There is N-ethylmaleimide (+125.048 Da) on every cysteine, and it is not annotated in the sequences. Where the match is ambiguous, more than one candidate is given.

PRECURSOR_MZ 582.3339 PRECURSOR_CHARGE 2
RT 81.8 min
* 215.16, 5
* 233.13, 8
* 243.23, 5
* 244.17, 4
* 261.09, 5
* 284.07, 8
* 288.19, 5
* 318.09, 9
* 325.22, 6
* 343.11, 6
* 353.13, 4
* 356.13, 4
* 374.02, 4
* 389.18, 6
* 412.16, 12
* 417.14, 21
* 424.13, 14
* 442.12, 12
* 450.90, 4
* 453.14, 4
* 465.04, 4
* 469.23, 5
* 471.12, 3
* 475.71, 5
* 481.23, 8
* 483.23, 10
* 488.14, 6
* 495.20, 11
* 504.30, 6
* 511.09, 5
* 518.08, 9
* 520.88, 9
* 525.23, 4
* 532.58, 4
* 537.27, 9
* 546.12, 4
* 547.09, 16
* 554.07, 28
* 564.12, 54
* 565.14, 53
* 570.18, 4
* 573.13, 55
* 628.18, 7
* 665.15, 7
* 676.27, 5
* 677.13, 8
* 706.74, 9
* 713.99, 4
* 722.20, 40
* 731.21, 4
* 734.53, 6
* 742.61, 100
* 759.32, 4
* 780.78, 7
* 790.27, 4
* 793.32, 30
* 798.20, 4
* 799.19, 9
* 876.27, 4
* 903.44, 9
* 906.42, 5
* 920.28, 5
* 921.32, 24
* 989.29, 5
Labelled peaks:
ion	m/z
y2	288.19
y4	518.08
y5	665.15
y6	722.20
y7	793.32
y8	906.42
b5	442.12
b9	876.27
b4-H2O	353.13
b5-H2O	424.13
b6-H2O	481.23
b7-H2O	628.18
b8-H2O	759.32
a4	343.11
p-H2O(2+)	573.13
Sequence: VGTIAGFMVIR - secure, 99%
Backbone bonds with an ion: 6 of 10

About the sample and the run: Digestion of the proteins employed trypsin. Fragmentation: CID; instrument: Orbitrap Fusion Lumos. Fragments were measured at unit resolution, so match them within 0.5 m/z.